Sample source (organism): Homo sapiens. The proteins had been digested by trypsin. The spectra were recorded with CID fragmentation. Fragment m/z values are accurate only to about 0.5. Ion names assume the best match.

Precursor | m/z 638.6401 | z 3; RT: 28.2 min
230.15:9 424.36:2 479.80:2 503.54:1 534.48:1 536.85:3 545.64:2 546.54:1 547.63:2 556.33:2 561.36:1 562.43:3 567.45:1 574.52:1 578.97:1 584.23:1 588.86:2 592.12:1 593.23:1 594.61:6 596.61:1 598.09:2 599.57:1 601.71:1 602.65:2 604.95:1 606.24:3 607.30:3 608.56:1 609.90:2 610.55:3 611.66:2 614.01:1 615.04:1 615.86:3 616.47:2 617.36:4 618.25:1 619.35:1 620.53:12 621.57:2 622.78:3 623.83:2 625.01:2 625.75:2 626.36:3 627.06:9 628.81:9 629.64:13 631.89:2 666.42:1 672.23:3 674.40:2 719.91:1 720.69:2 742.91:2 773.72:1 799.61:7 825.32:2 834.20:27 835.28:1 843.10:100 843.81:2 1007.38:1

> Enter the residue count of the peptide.
Number of residues: 17.

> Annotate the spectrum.
230.15 → y2 +PN
536.85 → b10^2+
610.55 → b11^2+ +F
742.91 → b13^2+ +QH
799.61 → b14^2+ +L
843.10 → b15^2+ +S
834.20 → b15-H2O^2+

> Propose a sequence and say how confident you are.
HLHNPSSGQNFQHLSPN
Estimated confidence: 99%

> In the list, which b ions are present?
b10, b11, b13, b14 and b15.

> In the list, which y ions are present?
y2.